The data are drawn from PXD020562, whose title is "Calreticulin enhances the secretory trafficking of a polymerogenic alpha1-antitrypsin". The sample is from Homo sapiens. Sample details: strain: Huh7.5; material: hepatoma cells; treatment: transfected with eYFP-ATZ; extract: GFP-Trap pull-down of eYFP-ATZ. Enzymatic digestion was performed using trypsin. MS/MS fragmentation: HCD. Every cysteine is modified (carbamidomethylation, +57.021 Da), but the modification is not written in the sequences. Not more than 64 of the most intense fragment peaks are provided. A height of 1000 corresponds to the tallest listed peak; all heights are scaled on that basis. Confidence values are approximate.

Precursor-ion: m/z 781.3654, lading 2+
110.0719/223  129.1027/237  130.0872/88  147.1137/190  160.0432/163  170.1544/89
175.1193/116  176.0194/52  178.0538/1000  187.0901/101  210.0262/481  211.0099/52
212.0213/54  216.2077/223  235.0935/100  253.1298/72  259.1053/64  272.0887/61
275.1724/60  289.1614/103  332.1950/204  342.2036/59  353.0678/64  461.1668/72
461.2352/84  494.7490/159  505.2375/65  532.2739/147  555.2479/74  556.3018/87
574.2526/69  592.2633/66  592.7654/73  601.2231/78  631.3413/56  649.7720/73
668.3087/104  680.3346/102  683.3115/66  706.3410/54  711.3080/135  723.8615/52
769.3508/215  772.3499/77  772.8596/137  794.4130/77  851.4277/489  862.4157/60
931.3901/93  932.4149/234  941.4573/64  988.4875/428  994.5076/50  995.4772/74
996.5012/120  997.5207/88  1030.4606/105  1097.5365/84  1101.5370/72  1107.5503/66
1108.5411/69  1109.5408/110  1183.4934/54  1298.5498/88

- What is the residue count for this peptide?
  The peptide is 16 residues long.

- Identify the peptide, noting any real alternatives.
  {"DSSGNLHGYVAEGGAK": "99%"}

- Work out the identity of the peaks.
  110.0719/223 [H immonium]  129.1027/237 [y1-H2O+]  130.0872/88 [y1-NH3+]  147.1137/190 [y1+]  160.0432/163 [unassigned]  170.1544/89 [unassigned]
175.1193/116 [unassigned]  176.0194/52 [unassigned]  178.0538/1000 [unassigned]  187.0901/101 [unassigned]  210.0262/481 [unassigned]  211.0099/52 [unassigned]
212.0213/54 [unassigned]  216.2077/223 [unassigned]  235.0935/100 [unassigned]  253.1298/72 [unassigned]  259.1053/64 [int SGN]  272.0887/61 [b3-H2O+]
275.1724/60 [y3+]  289.1614/103 [unassigned]  332.1950/204 [y4+]  342.2036/59 [unassigned]  353.0678/64 [unassigned]  461.1668/72 [b5+]
461.2352/84 [y5+]  494.7490/159 [y10++]  505.2375/65 [unassigned]  532.2739/147 [y6+]  555.2479/74 [unassigned]  556.3018/87 [unassigned]
574.2526/69 [b6+]  592.2633/66 [unassigned]  592.7654/73 [unassigned]  601.2231/78 [unassigned]  631.3413/56 [y7+]  649.7720/73 [unassigned]
668.3087/104 [unassigned]  680.3346/102 [y14++]  683.3115/66 [a7+]  706.3410/54 [unassigned]  711.3080/135 [b7+]  723.8615/52 [y15++]
769.3508/215 [unassigned]  772.3499/77 [prec-H2O++]  772.8596/137 [prec-NH3++]  794.4130/77 [y8+]  851.4277/489 [y9+]  862.4157/60 [unassigned]
931.3901/93 [b9+]  932.4149/234 [unassigned]  941.4573/64 [unassigned]  988.4875/428 [y10+]  994.5076/50 [unassigned]  995.4772/74 [unassigned]
996.5012/120 [unassigned]  997.5207/88 [unassigned]  1030.4606/105 [b10+]  1097.5365/84 [unassigned]  1101.5370/72 [unassigned]  1107.5503/66 [unassigned]
1108.5411/69 [unassigned]  1109.5408/110 [unassigned]  1183.4934/54 [unassigned]  1298.5498/88 [unassigned]